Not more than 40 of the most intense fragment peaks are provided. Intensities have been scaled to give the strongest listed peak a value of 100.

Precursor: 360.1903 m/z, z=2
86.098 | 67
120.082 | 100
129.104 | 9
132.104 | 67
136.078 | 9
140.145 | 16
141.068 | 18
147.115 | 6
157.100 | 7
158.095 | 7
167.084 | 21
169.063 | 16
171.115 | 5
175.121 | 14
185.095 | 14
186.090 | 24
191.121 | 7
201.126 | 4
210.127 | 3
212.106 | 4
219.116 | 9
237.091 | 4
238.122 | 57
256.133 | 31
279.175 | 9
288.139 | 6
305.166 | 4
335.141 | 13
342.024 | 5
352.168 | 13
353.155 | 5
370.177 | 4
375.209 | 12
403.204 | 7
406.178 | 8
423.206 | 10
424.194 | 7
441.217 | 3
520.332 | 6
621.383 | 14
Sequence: ANPSAFL
Est. probability: 90%
Modified residues: none
Calculated monoisotopic mass: 718.3650 Da
Share of listed intensity explained: 76%
Bond coverage: 4 of 6
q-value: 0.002
Stretches of unproven order: A1-N2, P3-S4
Annotation: 132.104: y1, 279.175: y2, 186.090: b2, 370.177: b4, 441.217: b5, 169.063: b2-NH3, 352.168: b4-H2O, 353.155: b4-NH3, 423.206: b5-H2O, 424.194: b5-NH3, 158.095: a2, 157.100: internal-PS-CO, 167.084: internal-PS-H2O, 185.095: internal-PS, 191.121: internal-AF-CO, 212.106: internal-NP, 219.116: internal-AF, 238.122: internal-PSA-H2O, 256.133: internal-PSA, 403.204: internal-PSAF, 86.098: imm(L/I), 120.082: imm(F)

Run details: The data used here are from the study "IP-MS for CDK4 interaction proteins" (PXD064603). Sampled organism(s): Homo sapiens. Sample conditions: strain: HEK-293T; material: cells; genotype: Flag empty vector; treatment: anti-Flag immunoprecipitation; time: 48 h after transfection; extract: Flag M2-agarose pull-down, SDS-PAGE. Protein digestion was performed with trypsin. Fragmentation was carried out by HCD, with Orbitrap Fusion Lumos as the instrument.